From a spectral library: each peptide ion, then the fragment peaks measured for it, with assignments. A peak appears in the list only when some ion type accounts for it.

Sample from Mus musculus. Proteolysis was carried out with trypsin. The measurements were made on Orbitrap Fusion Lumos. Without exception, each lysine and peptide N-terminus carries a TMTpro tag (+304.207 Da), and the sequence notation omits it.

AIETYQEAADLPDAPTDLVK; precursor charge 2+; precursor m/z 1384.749
213.09  8 "internal PD"
305.21  23 "cleaved tag"
348.26  8 "a1"
376.25  65 "b1"
451.32  100 "y1"
461.34  8 "a2"
489.34  44 "b2"
526.28  11 "internal PTDLV"
550.39  35 "y2"
618.38  48 "b3"
663.47  39 "y3"
701.41  8 "b4-H2O"
719.43  34 "b4"
864.48  9 "b5-H2O"
882.49  22 "b5"
976.60  67 "y6"
1010.55  25 "b6"
1047.63  31 "y7"
1139.59  42 "b7"
1210.63  22 "b8"
1259.72  62 "y9"
1281.66  21 "b9"
1396.69  45 "b10"
1509.78  20 "b11"
Confidence in the match: 99%

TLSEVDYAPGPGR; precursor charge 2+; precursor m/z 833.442
175.12  24 "y1"
305.22  11 "cleaved tag"
406.26  24 "b1"
466.24  37 "y9 2+"
483.27  26 "y5"
519.34  10 "b2"
717.37  100 "y7"
735.42  14 "b4"
931.46  12 "y9"
949.51  38 "b6"
1183.61  23 "b8"
1260.63  14 "y12"
Confidence in the match: 99%

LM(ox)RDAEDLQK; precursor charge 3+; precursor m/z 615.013
305.21  22 "cleaved tag"
390.30  11 "a1"
418.30  10 "b1"
451.32  36 "y1"
579.38  19 "y2"
692.46  30 "y3"
772.46  100 "b4-CH4SO"
807.49  6 "y4"
836.46  56 "b4"
1007.57  65 "y6"
1087.57  43 "b7-CH4SO"
1151.56  11 "b7"
1328.71  9 "b9-CH4SO"
Confidence in the match: 99%

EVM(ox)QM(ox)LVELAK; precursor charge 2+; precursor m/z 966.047
305.21  47 "cleaved tag"
434.26  97 "b1"
451.32  100 "y1"
505.33  38 "a2"
522.36  49 "y2"
533.33  65 "b2"
616.36  25 "b3-CH4SO"
635.44  40 "y3"
744.42  19 "b4-CH4SO"
764.48  40 "y4"
863.55  21 "y5"
891.45  15 "b5-CH4SO"
934.04  17 "prec-CH4SO 2+"
976.64  13 "y6"
1004.54  16 "b6-CH4SO"
1103.61  13 "b7-CH4SO"
1232.65  16 "b8-CH4SO"
Confidence in the match: 99%